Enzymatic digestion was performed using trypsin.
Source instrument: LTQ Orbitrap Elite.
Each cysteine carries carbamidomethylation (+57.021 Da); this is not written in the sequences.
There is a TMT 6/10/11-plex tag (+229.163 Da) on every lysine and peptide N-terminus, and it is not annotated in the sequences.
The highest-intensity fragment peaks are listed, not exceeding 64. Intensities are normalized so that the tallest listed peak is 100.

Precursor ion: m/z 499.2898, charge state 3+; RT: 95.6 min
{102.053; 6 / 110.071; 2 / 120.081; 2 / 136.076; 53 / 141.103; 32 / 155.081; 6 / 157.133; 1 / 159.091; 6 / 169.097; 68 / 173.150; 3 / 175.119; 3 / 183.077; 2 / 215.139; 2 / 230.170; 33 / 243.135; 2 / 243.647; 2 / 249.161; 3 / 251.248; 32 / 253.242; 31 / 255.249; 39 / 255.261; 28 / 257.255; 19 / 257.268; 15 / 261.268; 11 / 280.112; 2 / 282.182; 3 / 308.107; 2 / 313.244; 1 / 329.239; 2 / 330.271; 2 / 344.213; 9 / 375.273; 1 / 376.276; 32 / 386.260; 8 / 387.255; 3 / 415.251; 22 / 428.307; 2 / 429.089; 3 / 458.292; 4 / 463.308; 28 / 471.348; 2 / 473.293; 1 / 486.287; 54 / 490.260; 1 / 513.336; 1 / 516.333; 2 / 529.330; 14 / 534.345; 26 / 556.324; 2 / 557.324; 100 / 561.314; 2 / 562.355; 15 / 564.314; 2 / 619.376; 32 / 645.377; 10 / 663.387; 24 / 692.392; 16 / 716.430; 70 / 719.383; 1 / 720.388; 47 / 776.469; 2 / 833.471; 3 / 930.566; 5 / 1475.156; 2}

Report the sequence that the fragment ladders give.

The 3+ precursor ion, m/z 499.2898, has neutral mass 1494.848 Da.

Reading from the C-terminal end, the y series starts at water plus a proton (19.018):
y1 376.276: +357.258 = K(+229.16)
y2 463.308: +87.032 = S
y3 534.345: +71.037 = A
y4 663.387: +129.042 = E
y5 776.469: +113.082 = L/I
Step from the final y ion to the whole peptide (MH+): 719.39 = an open gap

The b ladder begins at 1.007 (a proton) and is read from the N-terminus:
b1 344.213: +343.206 = N with the terminal +229.16
b2 415.251: +71.038 = A
b3 486.287: +71.036 = A
b4 557.324: +71.037 = A
b5 720.388: +163.064 = Y
b6 833.471: +113.083 = L/I

The peptide matched here is NAAAYIEASK; its mass is calculated as 1494.845 Da. The ladders do not distinguish L from I.

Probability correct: 0.99
Annotated peaks: 136.076: imm. Y, 215.139: int IE-CO, 230.170: cleaved tag, 243.135: int IE, 344.213: b(1), 376.276: y(1), 387.255: a(2), 415.251: b(2), 458.292: a(3), 463.308: y(2), 486.287: b(3), 516.333: y(3)-H2O, 529.330: a(4), 534.345: y(3), 557.324: b(4), 645.377: y(4)-H2O, 663.387: y(4), 692.392: a(5), 720.388: b(5), 776.469: y(5), 833.471: b(6)